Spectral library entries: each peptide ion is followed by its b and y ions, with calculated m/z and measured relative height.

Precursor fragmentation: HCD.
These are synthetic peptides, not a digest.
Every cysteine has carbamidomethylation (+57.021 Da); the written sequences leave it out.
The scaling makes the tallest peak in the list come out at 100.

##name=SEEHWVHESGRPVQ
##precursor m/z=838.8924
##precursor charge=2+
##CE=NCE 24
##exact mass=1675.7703
MZ, height, assignment
147.076, 11, y1+
343.198, 28, y3+
483.183, 44, b4+
597.804, 10, y10++
643.352, 30, y6+
666.334, 41, y11++
667.797, 11, b11++
669.263, 51, b5+
730.855, 52, y12++
765.858, 64, b13++
768.331, 71, b6+
772.395, 33, y7+
905.390, 13, b7+
909.454, 100, y8+
1008.522, 67, y9+
1034.433, 18, b8+
1194.601, 30, y10+
1334.587, 21, b11+
$$$$

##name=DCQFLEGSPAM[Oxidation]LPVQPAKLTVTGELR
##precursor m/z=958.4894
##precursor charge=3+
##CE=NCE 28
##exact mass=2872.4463
MZ, height, assignment
175.119, 11, y1+
276.065, 36, b2+
288.203, 9, y2+
404.123, 72, b3+
474.267, 6, y4+
508.809, 2, y9++
551.192, 67, b4+
575.315, 11, y5+
592.854, 14, y11++
656.883, 3, y12++
664.276, 20, b5+
674.383, 7, y6+
754.943, 52, y14++
775.431, 15, y7+
793.319, 11, b6+
811.485, 15, y15++
885.003, 9, y16++
888.515, 17, y8+
920.522, 5, y17++
937.372, 4, b8+
969.048, 100, y18++
1012.564, 25, y19++
1016.610, 7, y9+
1041.075, 86, y20++
1087.647, 4, y10+
1105.596, 61, y21++
1162.138, 40, y22++
1184.700, 64, y11+
1235.672, 16, y23++
1299.702, 4, y24++
1312.758, 13, y12+
1411.827, 5, y13+
1508.880, 64, y14+
1621.964, 8, y15+
$$$$

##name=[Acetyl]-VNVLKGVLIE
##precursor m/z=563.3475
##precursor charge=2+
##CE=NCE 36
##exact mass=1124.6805
MZ, height, assignment
148.060, 78, y1+
256.129, 63, b2+
261.145, 41, y2+
327.203, 36, b6++
355.198, 100, b3+
374.229, 2, y3+
468.282, 33, b4+
653.398, 23, b6+
658.413, 11, y6+
752.466, 38, b7+
771.497, 17, y7+
865.551, 14, b8+
870.566, 3, y8+
984.609, 2, y9+
$$$$

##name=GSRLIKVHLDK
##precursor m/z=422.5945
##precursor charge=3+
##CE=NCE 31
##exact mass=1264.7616
MZ, height, assignment
145.061, 4, b2+
147.113, 47, y1+
256.645, 58, y4++
262.140, 31, y2+
301.162, 23, b3+
306.179, 30, y5++
328.216, 6, b6++
370.227, 7, y6++
375.224, 46, y3+
377.750, 37, b7++
414.246, 45, b4+
446.280, 100, b8++
502.822, 35, b9++
512.283, 62, y4+
527.330, 76, b5+
560.335, 66, b10++
611.351, 42, y5+
655.425, 65, b6+
739.446, 13, y6+
754.493, 17, b7+
$$$$